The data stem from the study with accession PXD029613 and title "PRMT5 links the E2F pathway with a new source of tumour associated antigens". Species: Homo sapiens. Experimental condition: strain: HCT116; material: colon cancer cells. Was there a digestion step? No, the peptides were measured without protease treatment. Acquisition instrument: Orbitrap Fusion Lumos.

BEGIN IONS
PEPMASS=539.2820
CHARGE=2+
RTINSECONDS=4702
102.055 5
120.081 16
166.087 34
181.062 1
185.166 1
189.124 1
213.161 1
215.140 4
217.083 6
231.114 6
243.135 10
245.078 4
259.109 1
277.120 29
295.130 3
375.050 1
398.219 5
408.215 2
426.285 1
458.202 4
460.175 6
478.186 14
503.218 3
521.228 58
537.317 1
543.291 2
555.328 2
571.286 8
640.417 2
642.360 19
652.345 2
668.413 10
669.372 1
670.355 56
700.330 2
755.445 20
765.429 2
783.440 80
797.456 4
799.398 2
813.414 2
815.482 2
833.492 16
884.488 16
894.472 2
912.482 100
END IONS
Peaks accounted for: {"166.087": "y1 +F", "295.130": "y2 +E", "408.215": "y3 +I", "833.492": "y7", "245.078": "b2 +ED", "458.202": "b4 +GR", "571.286": "b5 +L", "670.355": "b6 +V", "783.440": "b7 +I", "912.482": "b8 +E", "277.120": "y2-H2O", "815.482": "y7-H2O", "652.345": "b6-H2O", "765.429": "b7-H2O", "894.472": "b8-H2O", "102.055": "a1", "217.083": "a2", "543.291": "a5", "642.360": "a6", "755.445": "a7", "884.488": "a8", "185.166": "int LV-CO", "213.161": "int LV", "215.140": "int IE-CO", "243.135": "int IE", "426.285": "int GRLV", "120.081": "immonium F"}
Rank 1: EDGRLVIEF 80% / DEGRLVLEF 10%
Measured neutral mass: 1076.549 Da